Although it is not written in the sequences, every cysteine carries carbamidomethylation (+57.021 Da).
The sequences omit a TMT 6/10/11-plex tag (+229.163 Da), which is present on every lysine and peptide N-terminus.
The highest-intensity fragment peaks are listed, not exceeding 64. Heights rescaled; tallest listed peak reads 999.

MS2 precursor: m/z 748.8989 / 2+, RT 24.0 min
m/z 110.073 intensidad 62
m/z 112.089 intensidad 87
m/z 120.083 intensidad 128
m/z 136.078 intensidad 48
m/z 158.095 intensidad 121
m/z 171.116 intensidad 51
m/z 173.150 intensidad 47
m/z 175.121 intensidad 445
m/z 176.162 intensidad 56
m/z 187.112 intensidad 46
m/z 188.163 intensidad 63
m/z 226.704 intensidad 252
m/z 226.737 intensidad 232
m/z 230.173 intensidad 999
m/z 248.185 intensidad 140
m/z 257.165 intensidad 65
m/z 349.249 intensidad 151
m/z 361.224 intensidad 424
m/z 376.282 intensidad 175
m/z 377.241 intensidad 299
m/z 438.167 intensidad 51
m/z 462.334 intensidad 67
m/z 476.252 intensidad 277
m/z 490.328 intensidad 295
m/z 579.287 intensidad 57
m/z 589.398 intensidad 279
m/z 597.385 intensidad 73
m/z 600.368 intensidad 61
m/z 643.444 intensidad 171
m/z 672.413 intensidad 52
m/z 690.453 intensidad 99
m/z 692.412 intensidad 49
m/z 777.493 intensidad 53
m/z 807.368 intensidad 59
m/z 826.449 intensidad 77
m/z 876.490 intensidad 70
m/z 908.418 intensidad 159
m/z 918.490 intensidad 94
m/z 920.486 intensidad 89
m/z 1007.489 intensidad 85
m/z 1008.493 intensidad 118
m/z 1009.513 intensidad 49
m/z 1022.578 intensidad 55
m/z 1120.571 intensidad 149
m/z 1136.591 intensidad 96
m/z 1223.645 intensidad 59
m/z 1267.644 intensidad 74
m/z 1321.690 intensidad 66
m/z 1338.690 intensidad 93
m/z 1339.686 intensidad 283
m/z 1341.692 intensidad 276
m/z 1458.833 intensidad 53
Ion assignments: 175.121 (y1); 361.224 (y3); 476.252 (y4); 807.368 (y7); 908.418 (y8); 1007.489 (y9); 1120.571 (y10); 377.241 (b1); 490.328 (b2); 589.398 (b3); 690.453 (b4); 777.493 (b5); 1136.591 (b8); 1223.645 (b9); 158.095 (y1-NH3); 257.165 (y2-NH3); 349.249 (a1); 462.334 (a2); 187.112 (int. SV); 112.089 (immonium R-NH3); 120.083 (immonium F); 230.173 (cleaved tag)
Possible peptides:
1) FLVTSEDDSVR, very strong
Molecular formula: C62[13C]4H106N15[15N]O23 | Precursor error: +7.4 ppm | Matched intensity: 59% | Bonds covered: 9 of 10 | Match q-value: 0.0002 | Order taken from the database: E6-D7

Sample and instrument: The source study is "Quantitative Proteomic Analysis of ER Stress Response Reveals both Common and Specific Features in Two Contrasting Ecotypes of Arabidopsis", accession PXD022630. Organism(s): Arabidopsis thaliana. Protease for the digest: trypsin. Fragmentation was carried out by HCD, with Q Exactive as the instrument.